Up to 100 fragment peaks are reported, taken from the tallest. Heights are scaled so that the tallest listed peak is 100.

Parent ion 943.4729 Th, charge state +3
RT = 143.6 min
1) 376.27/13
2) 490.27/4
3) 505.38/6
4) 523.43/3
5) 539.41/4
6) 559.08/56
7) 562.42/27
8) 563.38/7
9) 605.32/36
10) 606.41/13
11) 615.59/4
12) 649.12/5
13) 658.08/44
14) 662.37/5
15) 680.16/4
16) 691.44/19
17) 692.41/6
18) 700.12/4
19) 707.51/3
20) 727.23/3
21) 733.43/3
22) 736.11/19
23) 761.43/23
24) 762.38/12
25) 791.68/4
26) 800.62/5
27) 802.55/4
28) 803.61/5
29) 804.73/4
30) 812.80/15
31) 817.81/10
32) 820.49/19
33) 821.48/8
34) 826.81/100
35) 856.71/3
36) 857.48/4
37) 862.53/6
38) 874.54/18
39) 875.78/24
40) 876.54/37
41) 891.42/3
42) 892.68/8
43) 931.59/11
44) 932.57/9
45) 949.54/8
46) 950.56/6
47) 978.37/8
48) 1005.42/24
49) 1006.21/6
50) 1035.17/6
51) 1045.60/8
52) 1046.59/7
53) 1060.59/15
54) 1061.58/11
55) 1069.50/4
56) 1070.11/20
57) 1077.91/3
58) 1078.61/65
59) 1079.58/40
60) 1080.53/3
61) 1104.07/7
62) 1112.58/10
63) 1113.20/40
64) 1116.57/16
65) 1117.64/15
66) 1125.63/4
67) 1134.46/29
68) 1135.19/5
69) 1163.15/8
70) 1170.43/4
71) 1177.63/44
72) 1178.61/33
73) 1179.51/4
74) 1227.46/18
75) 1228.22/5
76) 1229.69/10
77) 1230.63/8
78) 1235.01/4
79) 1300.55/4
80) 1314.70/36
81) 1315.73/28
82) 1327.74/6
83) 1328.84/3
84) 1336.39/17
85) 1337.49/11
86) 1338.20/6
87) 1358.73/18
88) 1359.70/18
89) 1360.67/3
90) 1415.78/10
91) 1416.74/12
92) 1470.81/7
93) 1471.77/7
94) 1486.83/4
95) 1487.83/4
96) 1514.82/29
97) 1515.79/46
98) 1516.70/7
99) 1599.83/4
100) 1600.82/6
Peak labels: 376.27 is y1 +K[TMT6plex] | 505.38 is y2 +E | 562.42 is y3 +G | 691.44 is y4 +E | 820.49 is y5 +E | 1078.61 is y7 +EE | 1177.63 is y8 +V | 1314.70 is y9 +H | 658.08 is y9(2+) | 707.51 is y10(2+) +V | 1470.81 is y11 +G | 736.11 is y11(2+) | 1599.83 is y12 +E | 800.62 is y12(2+) | 892.68 is y14(2+) +AL | 1112.58 is y19(2+) | 490.27 is b2 +[TMT6plex]-ME | 605.32 is b3 +N[Deamidated] | 662.37 is b4 +G | 761.43 is b5 +V | 874.54 is b6 +L | 1045.60 is b8 +GN | 1116.57 is b9 +A | 559.08 is b9(2+) | 1229.69 is b10 +L | 1358.73 is b11 +E | 1415.78 is b12 +G | 1514.82 is b13 +V | 826.81 is b14(2+) +H | 1005.42 is b17(2+) +VEE | 1069.50 is b18(2+) +E | 1134.46 is b19(2+) +E | 1227.46 is b21(2+) +GE | 802.55 is y5-H2O | 733.43 is a5 | 1060.59 is y7-H2O or b18-H2O(2+) | 563.38 is y3+i | 606.41 is b3+i | 692.41 is y4+i | 762.38 is b5+i | 821.48 is y5+i | 1079.58 is y7+i | 1178.61 is y8+i | 1230.63 is b10+i | 1315.73 is y9+i | 1359.70 is b11+i | 1471.77 is y11+i
Proposed sequence: [TMT6plex]-MEN[Deamidated]GVLGNALEGVHVEEEEGEK[TMT6plex] (confident, 98%)
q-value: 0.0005
Protein match: Nuclear autoantigenic sperm protein (NASP, P49321)
Protein positions: 101-122
Taxon: Homo sapiens
Measured neutral mass: 2827.397 Da

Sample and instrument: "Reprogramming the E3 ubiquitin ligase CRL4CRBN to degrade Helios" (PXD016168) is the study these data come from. Species of origin: Homo sapiens. Recorded for this sample: run type: fraction series; strain: Jurkat; material: cells; health: T-cell acute lymphoblastic leukemia cell line; time: 4 hours; tmt channels: vehicle (DMSO) x3, ALV1 1 µM, ALV2 1 µM; fraction: 24. Proteolysis was carried out with trypsin. Instrument: Orbitrap Fusion Lumos, CID. Fragment tolerance: 0.5 m/z.